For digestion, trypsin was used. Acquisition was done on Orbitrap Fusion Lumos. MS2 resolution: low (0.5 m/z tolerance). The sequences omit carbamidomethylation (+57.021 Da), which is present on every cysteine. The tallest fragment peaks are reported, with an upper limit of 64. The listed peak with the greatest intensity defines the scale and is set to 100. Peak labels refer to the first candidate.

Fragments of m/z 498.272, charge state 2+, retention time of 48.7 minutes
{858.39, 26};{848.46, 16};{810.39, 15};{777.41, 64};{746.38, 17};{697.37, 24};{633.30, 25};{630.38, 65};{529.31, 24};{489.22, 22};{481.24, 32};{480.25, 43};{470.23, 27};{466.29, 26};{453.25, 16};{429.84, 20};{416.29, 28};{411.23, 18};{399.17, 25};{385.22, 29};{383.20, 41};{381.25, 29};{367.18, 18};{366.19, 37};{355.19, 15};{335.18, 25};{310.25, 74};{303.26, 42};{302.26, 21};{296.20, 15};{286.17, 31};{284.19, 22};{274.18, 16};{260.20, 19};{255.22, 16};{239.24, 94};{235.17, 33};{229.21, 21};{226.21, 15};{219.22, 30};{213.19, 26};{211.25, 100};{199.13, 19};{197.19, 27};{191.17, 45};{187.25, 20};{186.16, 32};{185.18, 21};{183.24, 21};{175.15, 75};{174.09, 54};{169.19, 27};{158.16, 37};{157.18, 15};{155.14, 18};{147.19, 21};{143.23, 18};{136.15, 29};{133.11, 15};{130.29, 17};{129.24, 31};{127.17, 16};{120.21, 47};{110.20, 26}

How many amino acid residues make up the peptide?
It has 8 residues.

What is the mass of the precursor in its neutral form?
Neutral mass: 994.529 Da; formula: (m/z − 1.00728) × 2.

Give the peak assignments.
175.15 y1+; 303.26 y2+; 416.29 y3+; 529.31 y4+; 630.38 y5+; 777.41 y6+; 848.46 y7+; 219.22 b2+; 366.19 b3+; 157.18 y1-H2O+; 191.17 a2+; 489.22 precursor-H2O++

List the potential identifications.
M[Oxidation]AFTLLQR
Assignment confidence: 99%

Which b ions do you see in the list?
b2 and b3.

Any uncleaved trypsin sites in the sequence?
Missed cleavages: none.

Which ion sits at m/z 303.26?
The signal at m/z 303.26 corresponds to y2+, namely the last 2 residues (QR), charge 1+.

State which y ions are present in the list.
y1, y2, y3, y4, y5, y6 and y7.